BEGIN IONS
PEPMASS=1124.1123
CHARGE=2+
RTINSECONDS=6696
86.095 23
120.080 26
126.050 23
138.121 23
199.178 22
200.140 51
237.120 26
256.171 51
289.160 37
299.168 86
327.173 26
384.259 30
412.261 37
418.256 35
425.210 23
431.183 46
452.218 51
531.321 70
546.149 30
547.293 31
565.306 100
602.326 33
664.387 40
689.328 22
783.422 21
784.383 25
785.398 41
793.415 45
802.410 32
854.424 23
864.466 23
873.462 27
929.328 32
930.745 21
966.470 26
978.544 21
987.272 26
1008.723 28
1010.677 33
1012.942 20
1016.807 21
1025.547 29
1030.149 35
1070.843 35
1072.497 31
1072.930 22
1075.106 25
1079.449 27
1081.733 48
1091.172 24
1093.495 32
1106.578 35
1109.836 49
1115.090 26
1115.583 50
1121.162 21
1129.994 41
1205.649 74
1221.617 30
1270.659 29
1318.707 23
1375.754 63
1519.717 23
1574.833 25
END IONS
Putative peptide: LANLFNQAGIVEIAEVIYNR (0.99)
PTMs: none; Share of listed intensity explained: 42%; Bond coverage: 14 of 19; Protein: 31 kDa ribonucleoprotein (L484_017695, W9SGL6); Order not shown by the fragments: L1-N3, F5-N6, Q7-A8, N19-R20
Fragment matches:
immonium L/I 86.095
immonium F 120.080
y2 289.160
b3 299.168
a4 384.259
b4 412.261
y3 452.218
y4-H2O 547.293
y4 565.306
y5 664.387
b7-H2O 783.422
b7-NH3 784.383
y6 793.415
y7 864.466
b10-NH3 1025.547
y9 1106.578
precursor-H2O²⁺ 1115.090
precursor-NH3²⁺ 1115.583
y10 1205.649
b12 1270.659
y11 1318.707
y12 1375.754
y14 1574.833

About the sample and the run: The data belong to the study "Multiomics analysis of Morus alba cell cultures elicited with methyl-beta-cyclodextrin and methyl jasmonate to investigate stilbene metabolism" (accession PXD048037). organism=Morus alba. Recorded for this sample: material: suspension culture cells; extract: total protein, phenol extraction, tryptic digest. enzyme=trypsin. Mass spectrometer: 6550 iFunnel Q-TOF LC/MS. Fragmentation method: CID.